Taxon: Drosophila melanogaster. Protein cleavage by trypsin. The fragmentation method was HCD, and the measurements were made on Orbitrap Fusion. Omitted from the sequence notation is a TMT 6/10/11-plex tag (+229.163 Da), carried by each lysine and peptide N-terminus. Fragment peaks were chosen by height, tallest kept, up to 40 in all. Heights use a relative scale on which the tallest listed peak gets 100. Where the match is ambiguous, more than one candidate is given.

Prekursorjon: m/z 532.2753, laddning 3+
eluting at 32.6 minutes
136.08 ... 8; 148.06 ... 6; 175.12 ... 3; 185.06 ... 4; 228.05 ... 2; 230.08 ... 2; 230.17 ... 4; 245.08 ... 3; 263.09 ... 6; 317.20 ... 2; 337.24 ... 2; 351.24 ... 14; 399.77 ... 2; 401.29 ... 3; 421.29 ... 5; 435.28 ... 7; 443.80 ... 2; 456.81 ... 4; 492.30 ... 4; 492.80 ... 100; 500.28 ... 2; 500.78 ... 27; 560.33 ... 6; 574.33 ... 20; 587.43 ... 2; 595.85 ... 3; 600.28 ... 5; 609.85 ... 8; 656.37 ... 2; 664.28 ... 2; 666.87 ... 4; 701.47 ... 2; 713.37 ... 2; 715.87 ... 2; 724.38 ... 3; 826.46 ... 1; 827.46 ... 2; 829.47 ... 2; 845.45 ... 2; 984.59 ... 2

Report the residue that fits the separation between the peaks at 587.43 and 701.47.
The spacing comes out at 114.04. That corresponds to asparagine (N), residue mass 114.04.

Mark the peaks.
148.06: y1 +E
263.09: y2 +D
587.43: b1 +K
701.47: b2 +N
351.24: b2²⁺
399.77: b3²⁺ +P
435.28: b4²⁺ +A
984.59: b5 +D
492.80: b5²⁺
574.33: b6²⁺ +Y
609.85: b7²⁺ +A
666.87: b8²⁺ +N
724.38: b9²⁺ +D
245.08: y2-H2O
715.87: b9-NH3²⁺
230.08: internal-ND
136.08: immonium Y
230.17: intact tag

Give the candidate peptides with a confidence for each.
KNPADYANDE
Confidence: almost certain
Other possibilities: none close